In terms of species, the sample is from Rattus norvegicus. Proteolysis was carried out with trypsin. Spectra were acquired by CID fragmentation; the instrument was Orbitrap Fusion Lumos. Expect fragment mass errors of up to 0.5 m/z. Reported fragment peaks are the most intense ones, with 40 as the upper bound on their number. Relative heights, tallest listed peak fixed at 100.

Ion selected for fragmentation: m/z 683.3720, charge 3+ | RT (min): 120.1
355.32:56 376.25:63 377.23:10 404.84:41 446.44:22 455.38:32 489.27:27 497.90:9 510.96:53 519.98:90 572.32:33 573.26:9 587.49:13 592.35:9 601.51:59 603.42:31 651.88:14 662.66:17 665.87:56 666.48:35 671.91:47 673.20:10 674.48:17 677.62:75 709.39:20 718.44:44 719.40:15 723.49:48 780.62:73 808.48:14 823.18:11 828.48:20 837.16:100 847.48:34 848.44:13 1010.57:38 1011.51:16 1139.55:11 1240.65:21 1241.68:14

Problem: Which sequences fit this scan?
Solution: (tmt)-TAGLHVTEYEDNLK(tmt) (firm)

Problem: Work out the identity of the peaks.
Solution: 837.16 (b13(2+)); 519.98 (b8(2+)); 677.62 (precursor-18(3+)); 780.62 (b12(2+)); 376.25 (y1); 601.51 (b9(2+)); 665.87 (b10(2+)); 355.32 (b5(2+)); 510.96 (b8-18(2+)); 723.49 (b11(2+)); 718.44 (y4); 404.84 (b6(2+)); 1010.57 (y6); 847.48 (y5); 572.32 (b4); 455.38 (b7(2+)); 603.42 (y3); 489.27 (y2); 446.44 (b7-18(2+)); 1240.65 (y8); 709.39 (b5); 1011.51 (y6 isotope); 719.40 (y4 isotope); 808.48 (b6); 1241.68 (y8 isotope); 848.44 (y5 isotope); 1139.55 (y7); 377.23 (y1 isotope); 573.26 (b4 isotope); 592.35 (b9-18(2+))

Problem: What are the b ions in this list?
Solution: b4, b5, b6, b7, b8, b9, b10, b11, b12 and b13.